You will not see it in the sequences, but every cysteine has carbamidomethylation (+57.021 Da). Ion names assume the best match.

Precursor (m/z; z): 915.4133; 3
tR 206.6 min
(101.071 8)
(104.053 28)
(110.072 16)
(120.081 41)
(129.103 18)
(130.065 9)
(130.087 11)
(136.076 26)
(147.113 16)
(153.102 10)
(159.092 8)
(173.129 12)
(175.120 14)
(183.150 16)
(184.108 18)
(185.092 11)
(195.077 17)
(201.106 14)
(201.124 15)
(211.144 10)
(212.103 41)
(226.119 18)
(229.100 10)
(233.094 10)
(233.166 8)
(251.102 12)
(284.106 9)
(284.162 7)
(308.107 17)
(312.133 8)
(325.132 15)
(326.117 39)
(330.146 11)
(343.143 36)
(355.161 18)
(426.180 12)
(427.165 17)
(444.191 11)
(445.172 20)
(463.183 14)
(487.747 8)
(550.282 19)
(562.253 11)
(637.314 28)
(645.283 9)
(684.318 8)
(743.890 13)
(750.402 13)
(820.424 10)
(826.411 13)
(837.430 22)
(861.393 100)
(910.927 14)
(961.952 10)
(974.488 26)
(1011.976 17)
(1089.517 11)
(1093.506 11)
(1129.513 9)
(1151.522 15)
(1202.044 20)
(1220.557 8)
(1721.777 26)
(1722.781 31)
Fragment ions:
101.071	imm. Q
104.053	imm. M
110.072	imm. H
120.081	imm. F
136.076	imm. Y
173.129	int(TV-CO)
175.120	y(1)
184.108	a(2)
185.092	int(SP)
195.077	b(2)-NH3
201.106	int(PM-CO)
201.124	int(TV)
212.103	b(2)
226.119	int(PQ)
229.100	int(PM)
233.094	int(MT)
325.132	b(3)-H2O
326.117	b(3)-NH3
330.146	int(PMT)
343.143	b(3)
355.161	int(PQE)
426.180	b(4)-H2O
427.165	b(4)-NH3
444.191	b(4)
487.747	y(8)++
550.282	y(4)
637.314	y(5)
684.318	y(11)++
750.402	y(6)
837.430	y(7)
861.393	y(14)++
910.927	y(15)++
974.488	y(8)
1011.976	y(17)++
1089.517	y(9)
1093.506	y(18)++
1220.557	y(10)
1721.777	y(14)
1722.781	y(14) isotope
Likeliest peptide: NPMTN(deam)YTTVPQEFMDHSISPFMR, probable, 90%; alternatively NPMTNYTTVPQEFMDHSISPFMR via the M+1 peak, unlikely, 10%
Either deamidation, or the instrument picked a heavier isotope.
Residues whose order the peaks leave open: N1-P2, P10-E12, P20-M22

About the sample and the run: The sample material stems from Homo sapiens. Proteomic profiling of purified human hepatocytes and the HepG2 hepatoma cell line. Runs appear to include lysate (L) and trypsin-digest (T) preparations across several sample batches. The proteins were cleaved with trypsin. The spectra were recorded with HCD fragmentation.